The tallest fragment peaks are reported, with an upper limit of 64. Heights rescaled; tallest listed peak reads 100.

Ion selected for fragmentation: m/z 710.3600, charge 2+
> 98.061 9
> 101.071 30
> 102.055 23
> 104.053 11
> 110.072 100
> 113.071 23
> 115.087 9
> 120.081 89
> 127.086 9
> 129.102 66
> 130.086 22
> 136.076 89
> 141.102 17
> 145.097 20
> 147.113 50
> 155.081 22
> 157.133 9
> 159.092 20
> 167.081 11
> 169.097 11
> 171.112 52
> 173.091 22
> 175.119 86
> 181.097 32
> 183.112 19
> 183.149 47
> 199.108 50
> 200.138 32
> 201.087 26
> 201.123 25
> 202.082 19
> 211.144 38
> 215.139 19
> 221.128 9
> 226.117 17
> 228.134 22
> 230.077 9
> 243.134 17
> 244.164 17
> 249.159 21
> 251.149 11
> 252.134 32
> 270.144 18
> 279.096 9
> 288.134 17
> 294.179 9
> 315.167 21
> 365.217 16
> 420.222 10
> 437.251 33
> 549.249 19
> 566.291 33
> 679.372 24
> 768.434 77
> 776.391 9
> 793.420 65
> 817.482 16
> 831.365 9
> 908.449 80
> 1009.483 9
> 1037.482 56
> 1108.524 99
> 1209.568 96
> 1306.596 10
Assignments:
| m/z | ion |
|---|---|
| 102.055 | imm(E) |
| 136.076 | imm(Y) |
| 175.119 | y1 |
| 183.149 | a2 |
| 211.144 | b2 |
| 252.134 | PTA-H2O internal |
| 270.144 | PTA internal |
| 294.179 | b3-H2O |
| 365.217 | b4-H2O |
| 420.222 | y3-NH3 |
| 437.251 | y3 |
| 566.291 | y4 |
| 679.372 | y5 |
| 776.391 | y6-NH3 |
| 793.420 | y6 |
| 908.449 | y7 |
| 1037.482 | y8 |
| 1108.524 | y9 |
| 1209.568 | y10 |
Rank 1: LPTAEDNLEYVR (confident)
Precursor error: +0.9 ppm | Explained intensity: 43% | Cleavages seen: 9 of 11 | Protein: Crk-like protein (CRKL, P46109) | Residues: 118-129 | Organism: Homo sapiens | Observed mass: 1418.705 Da | Order taken from the database: L1-P2, Y10-V11

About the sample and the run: Source species: Homo sapiens. Recorded for this sample: material: colon mucosa biopsy; clinical group: rheumatoid arthritis, gastrointestinal healthy; method: label-free LC-MS/MS, Q Exactive Plus, positive DDA. The experiment used HCD for fragmentation.